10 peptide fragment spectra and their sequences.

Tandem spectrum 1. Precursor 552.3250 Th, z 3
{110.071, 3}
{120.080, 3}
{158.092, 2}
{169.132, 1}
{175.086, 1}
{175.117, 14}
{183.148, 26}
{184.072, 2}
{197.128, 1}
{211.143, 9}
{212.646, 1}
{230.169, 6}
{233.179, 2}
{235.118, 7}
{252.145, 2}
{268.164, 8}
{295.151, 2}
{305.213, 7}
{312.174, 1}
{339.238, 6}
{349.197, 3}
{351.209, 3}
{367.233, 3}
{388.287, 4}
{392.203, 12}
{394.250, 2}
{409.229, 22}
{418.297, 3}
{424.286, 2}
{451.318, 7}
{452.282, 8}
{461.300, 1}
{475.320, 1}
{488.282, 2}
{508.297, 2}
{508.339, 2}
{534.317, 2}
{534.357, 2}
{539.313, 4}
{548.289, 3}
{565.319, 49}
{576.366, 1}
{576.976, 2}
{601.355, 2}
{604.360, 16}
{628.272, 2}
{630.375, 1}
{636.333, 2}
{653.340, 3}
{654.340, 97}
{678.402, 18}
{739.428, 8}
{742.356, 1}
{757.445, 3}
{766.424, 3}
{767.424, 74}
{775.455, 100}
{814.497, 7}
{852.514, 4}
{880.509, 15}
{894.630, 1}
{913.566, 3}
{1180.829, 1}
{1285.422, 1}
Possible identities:
1. [TMTpro]-FSDLIPIGVPHR (confidence 99%)
Intensity explained: 84% | Protein match: Cytochrome P450 2B10 (Cyp2b10, P12791) | Protein positions: 359-370
Fragment annotation: [(110.071, "Imm-H"), (120.080, "Imm-F"), (158.092, "y1-NH3"), (169.132, "internal VP-CO"), (175.117, "y1"), (183.148, "internal IP-CO"), (197.128, "internal VP"), (211.143, "internal IP"), (235.118, "internal PH"), (268.164, "internal PIG"), (295.151, "y2-NH3"), (305.213, "tag ion"), (312.174, "y2"), (367.233, "internal PIGV"), (392.203, "y3-NH3"), (409.229, "y3"), (424.286, "a1"), (452.282, "b1"), (508.297, "y4"), (539.313, "b2"), (548.289, "y5-NH3"), (565.319, "y5"), (636.333, "b3-H2O"), (654.340, "b3"), (678.402, "y6"), (739.428, "a4"), (767.424, "b4"), (775.455, "y7"), (852.514, "a5"), (880.509, "b5")]

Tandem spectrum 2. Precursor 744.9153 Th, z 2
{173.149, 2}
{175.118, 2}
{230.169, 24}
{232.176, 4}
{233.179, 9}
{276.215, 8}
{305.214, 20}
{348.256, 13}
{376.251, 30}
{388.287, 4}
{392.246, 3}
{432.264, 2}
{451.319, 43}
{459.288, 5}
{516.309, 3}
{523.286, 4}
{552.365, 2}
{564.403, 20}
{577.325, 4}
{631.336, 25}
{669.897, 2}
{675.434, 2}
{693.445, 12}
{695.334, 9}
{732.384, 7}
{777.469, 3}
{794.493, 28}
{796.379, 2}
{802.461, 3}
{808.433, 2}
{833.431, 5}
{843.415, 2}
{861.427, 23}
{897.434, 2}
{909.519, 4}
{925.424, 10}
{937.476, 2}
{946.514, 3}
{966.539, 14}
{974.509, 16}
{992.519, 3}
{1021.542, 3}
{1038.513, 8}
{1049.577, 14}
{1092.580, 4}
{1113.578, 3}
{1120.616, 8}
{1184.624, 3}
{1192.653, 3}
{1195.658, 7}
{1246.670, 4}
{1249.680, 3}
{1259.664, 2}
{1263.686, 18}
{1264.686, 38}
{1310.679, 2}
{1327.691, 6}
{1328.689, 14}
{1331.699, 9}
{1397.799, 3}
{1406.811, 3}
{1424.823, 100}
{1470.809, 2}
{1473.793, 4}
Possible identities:
1. [TMTpro]-AM[Oxidation]GDTEIK[TMTpro] (confidence 99%)
Intensity explained: 50% | Protein match: Coatomer subunit beta' (Copb2, O55029) | Protein positions: 329-336
Fragment annotation: [(305.214, "tag ion"), (348.256, "a1"), (376.251, "b1"), (451.319, "y1"), (459.288, "b2-CH4SO"), (516.309, "b3-CH4SO"), (523.286, "b2"), (564.403, "y2"), (631.336, "b4-CH4SO"), (675.434, "y3-H2O"), (693.445, "y3"), (695.334, "b4"), (732.384, "b5-CH4SO"), (777.469, "y4-NH3"), (794.493, "y4"), (796.379, "b5"), (861.427, "b6-CH4SO"), (897.434, "a6"), (909.519, "y5"), (925.424, "b6"), (966.539, "y6"), (974.509, "b7-CH4SO"), (1038.513, "b7"), (1049.577, "y7-CH4SO"), (1113.578, "y7")]

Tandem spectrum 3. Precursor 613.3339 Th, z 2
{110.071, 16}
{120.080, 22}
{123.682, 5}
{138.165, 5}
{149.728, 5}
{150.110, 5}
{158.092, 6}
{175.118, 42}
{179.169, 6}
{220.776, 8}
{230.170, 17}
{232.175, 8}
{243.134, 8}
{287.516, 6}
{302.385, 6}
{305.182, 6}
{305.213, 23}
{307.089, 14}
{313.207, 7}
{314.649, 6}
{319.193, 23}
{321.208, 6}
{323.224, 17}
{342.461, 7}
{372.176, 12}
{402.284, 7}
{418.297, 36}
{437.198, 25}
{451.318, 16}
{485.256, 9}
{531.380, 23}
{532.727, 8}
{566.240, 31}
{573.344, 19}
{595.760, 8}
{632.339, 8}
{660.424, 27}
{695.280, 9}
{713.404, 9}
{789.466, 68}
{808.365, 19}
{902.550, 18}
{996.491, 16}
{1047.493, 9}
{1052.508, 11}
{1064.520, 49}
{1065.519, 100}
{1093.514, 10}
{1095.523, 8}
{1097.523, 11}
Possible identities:
1. [+304.2071]-IIEEIC[+45.9877]R (confidence 90%)
Protein match: E3 ubiquitin-protein ligase UBR3 (Ubr3, Q5U430) | Protein positions: 1152-1158
Fragment annotation: [(158.092, "y1-NH3"), (175.118, "y1"), (305.213, "tag ion"), (307.089, "y2-NH3"), (372.176, "internal IEE"), (418.297, "b1"), (437.198, "y3"), (485.256, "internal IEEI"), (531.380, "b2"), (566.240, "y4"), (660.424, "b3"), (695.280, "y5"), (789.466, "b4"), (808.365, "y6"), (902.550, "b5")]

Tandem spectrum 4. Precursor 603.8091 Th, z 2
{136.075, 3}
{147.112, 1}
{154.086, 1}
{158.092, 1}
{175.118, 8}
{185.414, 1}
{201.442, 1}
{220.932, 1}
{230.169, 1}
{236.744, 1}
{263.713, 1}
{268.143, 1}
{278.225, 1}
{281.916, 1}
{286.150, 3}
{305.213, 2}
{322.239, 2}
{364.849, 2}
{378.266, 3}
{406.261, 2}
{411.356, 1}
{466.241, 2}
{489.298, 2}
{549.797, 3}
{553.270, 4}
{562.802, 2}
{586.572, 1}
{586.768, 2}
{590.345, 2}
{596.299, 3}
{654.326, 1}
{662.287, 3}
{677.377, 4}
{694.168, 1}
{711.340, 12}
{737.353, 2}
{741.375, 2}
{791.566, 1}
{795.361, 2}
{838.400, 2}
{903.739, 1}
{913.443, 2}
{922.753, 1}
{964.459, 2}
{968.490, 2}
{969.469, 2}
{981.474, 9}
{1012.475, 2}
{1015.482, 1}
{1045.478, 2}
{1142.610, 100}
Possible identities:
1. [TMTpro]-TM[Oxidation]TSYQR (confidence 90%)
Intensity explained: 19% | Protein match: Synaptopodin-2 (Synpo2, Q91YE8) | Protein positions: 525-531
Fragment annotation: [(136.075, "Imm-Y"), (158.092, "y1-NH3"), (175.118, "y1"), (286.150, "y2-NH3"), (305.213, "tag ion"), (378.266, "a1"), (406.261, "b1"), (466.241, "y3"), (489.298, "b2-CH4SO"), (553.270, "y4"), (590.345, "b3-CH4SO"), (654.326, "y5"), (677.377, "b4-CH4SO"), (737.353, "y6-CH4SO"), (741.375, "b4")]

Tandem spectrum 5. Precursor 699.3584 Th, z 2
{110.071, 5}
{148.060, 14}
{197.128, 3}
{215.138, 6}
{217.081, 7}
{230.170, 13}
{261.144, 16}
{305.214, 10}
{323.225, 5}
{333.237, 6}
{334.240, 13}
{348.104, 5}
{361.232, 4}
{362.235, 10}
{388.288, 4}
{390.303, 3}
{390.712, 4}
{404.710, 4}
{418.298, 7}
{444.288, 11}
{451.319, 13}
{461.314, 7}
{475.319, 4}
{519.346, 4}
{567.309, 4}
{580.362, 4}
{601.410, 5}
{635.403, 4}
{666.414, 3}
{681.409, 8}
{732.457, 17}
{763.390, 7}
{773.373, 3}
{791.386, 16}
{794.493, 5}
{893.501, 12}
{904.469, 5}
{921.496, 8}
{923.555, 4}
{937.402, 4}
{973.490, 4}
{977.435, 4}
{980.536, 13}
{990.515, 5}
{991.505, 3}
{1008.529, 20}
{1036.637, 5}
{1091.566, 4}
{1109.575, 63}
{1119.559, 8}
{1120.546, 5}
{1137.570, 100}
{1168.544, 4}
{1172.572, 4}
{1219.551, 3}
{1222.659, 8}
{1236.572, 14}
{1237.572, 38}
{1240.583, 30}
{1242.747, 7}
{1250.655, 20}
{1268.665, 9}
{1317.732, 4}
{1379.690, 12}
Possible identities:
1. [+304.2071]-RPC[+45.9877]TLSELE (confidence 90%)
Protein match: Prolyl 4-hydroxylase subunit alpha-1 (P4ha1, Q60715) | Protein positions: 526-534
Fragment annotation: [(148.060, "y1"), (261.144, "y2"), (305.214, "tag ion"), (348.104, "internal PC[+45.9877]T"), (404.710, "b4^2+"), (461.314, "b1"), (791.386, "b4-NH3"), (893.501, "a5"), (904.469, "b5-NH3"), (921.496, "b5"), (937.402, "y8"), (980.536, "a6"), (990.515, "b6-H2O"), (991.505, "b6-NH3"), (1008.529, "b6"), (1109.575, "a7"), (1119.559, "b7-H2O"), (1120.546, "b7-NH3"), (1137.570, "b7"), (1222.659, "a8"), (1250.655, "b8")]

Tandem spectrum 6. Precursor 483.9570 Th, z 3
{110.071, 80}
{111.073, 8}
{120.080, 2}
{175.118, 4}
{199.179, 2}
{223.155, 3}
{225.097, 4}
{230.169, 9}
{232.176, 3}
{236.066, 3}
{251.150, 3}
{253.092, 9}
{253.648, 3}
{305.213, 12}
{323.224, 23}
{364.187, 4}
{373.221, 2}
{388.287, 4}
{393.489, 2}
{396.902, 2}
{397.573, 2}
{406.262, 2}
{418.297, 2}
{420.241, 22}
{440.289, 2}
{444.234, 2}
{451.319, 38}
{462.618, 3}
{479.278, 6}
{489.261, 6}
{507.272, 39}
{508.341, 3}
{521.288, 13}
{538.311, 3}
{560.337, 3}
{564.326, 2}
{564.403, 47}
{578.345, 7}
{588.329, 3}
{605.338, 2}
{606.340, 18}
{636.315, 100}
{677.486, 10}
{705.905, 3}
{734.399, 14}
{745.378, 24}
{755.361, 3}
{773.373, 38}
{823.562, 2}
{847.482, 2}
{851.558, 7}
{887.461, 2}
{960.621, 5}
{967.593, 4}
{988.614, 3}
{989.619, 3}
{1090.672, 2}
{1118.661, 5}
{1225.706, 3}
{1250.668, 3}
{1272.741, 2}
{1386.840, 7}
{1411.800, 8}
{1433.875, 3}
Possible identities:
1. [TMTpro]-TDDHIIK[TMTpro] (confidence 98%)
Intensity explained: 60% | Protein match: All-trans-retinol dehydrogenase [NAD(+)] ADH7 (Adh7, Q64437) | Protein positions: 49-55
Fragment annotation: [(110.071, "Imm-H"), (111.073, "Imm-H iso1"), (223.155, "internal HI-CO"), (225.097, "internal DH-CO"), (251.150, "internal HI"), (253.092, "internal DH"), (305.213, "tag ion"), (406.262, "b1"), (451.319, "y1"), (521.288, "b2"), (564.403, "y2"), (636.315, "b3"), (677.486, "y3"), (745.378, "a4"), (755.361, "b4-H2O"), (773.373, "b4")]

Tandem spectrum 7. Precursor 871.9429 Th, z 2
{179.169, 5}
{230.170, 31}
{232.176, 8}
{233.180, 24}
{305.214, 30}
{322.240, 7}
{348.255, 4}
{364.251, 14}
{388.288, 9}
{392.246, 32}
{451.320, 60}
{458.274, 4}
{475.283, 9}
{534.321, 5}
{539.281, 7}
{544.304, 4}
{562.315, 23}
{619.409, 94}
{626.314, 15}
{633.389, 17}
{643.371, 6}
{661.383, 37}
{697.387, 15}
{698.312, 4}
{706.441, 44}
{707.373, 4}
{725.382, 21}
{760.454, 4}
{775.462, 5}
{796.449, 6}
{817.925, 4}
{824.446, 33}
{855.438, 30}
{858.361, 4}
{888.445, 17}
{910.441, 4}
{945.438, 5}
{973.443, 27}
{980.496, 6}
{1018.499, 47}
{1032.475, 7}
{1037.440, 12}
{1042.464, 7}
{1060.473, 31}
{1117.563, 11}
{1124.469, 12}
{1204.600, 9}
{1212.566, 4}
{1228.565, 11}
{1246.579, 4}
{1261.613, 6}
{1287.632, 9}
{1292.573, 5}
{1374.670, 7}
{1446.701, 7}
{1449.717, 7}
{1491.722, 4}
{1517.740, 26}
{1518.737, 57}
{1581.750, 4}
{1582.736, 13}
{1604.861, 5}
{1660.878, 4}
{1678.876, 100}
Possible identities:
1. [+304.2071]-SM[+15.9949]SVYC[+45.9877]SPAK[+304.2071] (confidence 90%)
Protein match: Sarcoplasmic/endoplasmic reticulum calcium ATPase 1 (Atp2a1, Q8R429) | Protein positions: 493-502
Fragment annotation: [(305.214, "tag ion"), (364.251, "a1"), (392.246, "b1"), (451.320, "y1"), (475.283, "b2-CH4SO"), (539.281, "b2"), (562.315, "b3-CH4SO"), (619.409, "y3"), (626.314, "b3"), (661.383, "b4-CH4SO"), (697.387, "a4"), (706.441, "y4"), (707.373, "b4-H2O"), (725.382, "b4"), (824.446, "b5-CH4SO"), (855.438, "y5"), (888.445, "b5"), (973.443, "b6-CH4SO"), (1018.499, "y6"), (1037.440, "b6"), (1060.473, "b7-CH4SO"), (1117.563, "y7"), (1124.469, "b7"), (1204.600, "y8"), (1228.565, "b9-CH4SO"), (1287.632, "y9-CH4SO"), (1292.573, "b9")]

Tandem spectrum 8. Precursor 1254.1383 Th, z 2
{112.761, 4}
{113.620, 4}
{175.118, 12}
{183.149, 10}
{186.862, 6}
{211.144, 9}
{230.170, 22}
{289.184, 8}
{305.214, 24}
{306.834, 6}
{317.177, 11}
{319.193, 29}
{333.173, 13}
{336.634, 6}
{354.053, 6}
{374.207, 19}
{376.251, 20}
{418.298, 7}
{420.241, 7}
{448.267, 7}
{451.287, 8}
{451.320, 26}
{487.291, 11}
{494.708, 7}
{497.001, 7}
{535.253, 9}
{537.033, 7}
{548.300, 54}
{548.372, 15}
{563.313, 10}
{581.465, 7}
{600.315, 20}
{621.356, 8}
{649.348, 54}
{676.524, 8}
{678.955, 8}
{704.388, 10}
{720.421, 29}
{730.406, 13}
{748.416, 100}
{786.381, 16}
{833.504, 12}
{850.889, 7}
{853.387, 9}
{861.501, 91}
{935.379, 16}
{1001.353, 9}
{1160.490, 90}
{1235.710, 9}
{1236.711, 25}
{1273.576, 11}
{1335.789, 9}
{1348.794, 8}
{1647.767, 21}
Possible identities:
1. [+304.2071]-AGDTVIPLYIPQC[+45.9877]GEC[+45.9877]K[+304.2071] (confidence 90%)
Protein match: Alcohol dehydrogenase class-3 (Adh5, P28474) | Protein positions: 85-101
Fragment annotation: [(183.149, "internal IP-CO"), (211.144, "internal IP"), (305.214, "tag ion"), (374.207, "internal PLY"), (376.251, "b1"), (451.320, "y1"), (487.291, "internal IPLY"), (548.300, "b3"), (600.315, "y2"), (621.356, "a4"), (649.348, "b4"), (720.421, "a5"), (730.406, "b5-H2O"), (748.416, "b5"), (786.381, "y4"), (833.504, "a6"), (861.501, "b6"), (935.379, "y5"), (1160.490, "y7"), (1273.576, "y8")]

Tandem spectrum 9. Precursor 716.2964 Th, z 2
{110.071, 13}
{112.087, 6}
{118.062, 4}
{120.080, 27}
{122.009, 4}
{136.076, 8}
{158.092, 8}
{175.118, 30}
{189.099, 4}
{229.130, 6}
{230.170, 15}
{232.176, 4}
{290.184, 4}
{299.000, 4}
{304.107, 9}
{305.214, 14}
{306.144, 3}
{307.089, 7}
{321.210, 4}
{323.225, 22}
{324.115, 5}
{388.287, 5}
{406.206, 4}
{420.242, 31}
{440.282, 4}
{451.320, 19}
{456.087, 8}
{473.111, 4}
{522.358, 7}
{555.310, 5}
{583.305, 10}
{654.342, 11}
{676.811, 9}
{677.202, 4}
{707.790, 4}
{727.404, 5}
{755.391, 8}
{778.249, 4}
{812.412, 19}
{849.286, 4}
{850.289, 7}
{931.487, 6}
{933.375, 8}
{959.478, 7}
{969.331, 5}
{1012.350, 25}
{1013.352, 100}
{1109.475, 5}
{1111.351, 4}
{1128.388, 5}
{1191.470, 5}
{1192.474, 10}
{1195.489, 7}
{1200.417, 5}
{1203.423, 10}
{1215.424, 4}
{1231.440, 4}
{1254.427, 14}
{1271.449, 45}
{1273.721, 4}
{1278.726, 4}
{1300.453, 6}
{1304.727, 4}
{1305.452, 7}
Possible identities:
1. [+304.2071]-DYATGFC[+45.9877]C[+45.9877]R (confidence 90%)
Protein match: Nidogen-1 (Nid1, P10493) | Protein positions: 403-411
Fragment annotation: [(112.087, "Imm-R-NH3"), (120.080, "Imm-F"), (136.076, "Imm-Y"), (158.092, "y1-NH3"), (175.118, "y1"), (305.214, "tag ion"), (306.144, "internal TGF"), (307.089, "y2-NH3"), (324.115, "y2"), (420.242, "b1"), (456.087, "y3-NH3"), (473.111, "y3"), (555.310, "a2"), (583.305, "b2"), (654.342, "b3"), (677.202, "y5"), (755.391, "b4"), (778.249, "y6"), (812.412, "b5"), (849.286, "y7"), (931.487, "a6"), (959.478, "b6"), (1012.350, "y8")]

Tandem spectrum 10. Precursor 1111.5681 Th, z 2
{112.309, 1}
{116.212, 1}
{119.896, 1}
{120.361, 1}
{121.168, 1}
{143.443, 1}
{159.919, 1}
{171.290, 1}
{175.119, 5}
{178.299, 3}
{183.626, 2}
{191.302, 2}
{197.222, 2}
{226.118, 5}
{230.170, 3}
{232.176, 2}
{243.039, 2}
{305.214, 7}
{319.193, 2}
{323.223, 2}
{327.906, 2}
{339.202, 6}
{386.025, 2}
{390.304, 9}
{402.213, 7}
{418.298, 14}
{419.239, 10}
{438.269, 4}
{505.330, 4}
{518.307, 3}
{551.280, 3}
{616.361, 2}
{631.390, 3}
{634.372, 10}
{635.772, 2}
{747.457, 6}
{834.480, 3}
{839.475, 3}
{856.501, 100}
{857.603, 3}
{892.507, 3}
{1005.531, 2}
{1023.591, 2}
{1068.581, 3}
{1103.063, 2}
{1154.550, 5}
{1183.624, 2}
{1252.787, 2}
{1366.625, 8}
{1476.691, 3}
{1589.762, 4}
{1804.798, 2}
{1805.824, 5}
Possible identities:
1. [+304.2071]-ISELSGC[+45.9877]NPDPQIVPFR (confidence 90%)
Protein match: L-2-hydroxyglutarate dehydrogenase, mitochondrial (L2hgdh, Q91YP0) | Protein positions: 267-283
Fragment annotation: [(175.119, "y1"), (226.118, "internal PQ"), (305.214, "tag ion"), (339.202, "internal PQI"), (390.304, "a1"), (402.213, "y3-NH3"), (418.298, "b1"), (419.239, "y3"), (438.269, "internal PQIV"), (505.330, "b2"), (518.307, "y4"), (551.280, "internal PDPQI"), (616.361, "b3-H2O"), (631.390, "y5"), (634.372, "b3"), (747.457, "b4"), (834.480, "b5"), (839.475, "y7-NH3"), (856.501, "y7"), (1068.581, "y9"), (1154.550, "b8"), (1366.625, "b10")]

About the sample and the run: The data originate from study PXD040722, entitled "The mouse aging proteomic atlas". Origin (species): Mus musculus. The sample was digested using trypsin. Instrument used: Orbitrap Fusion Lumos.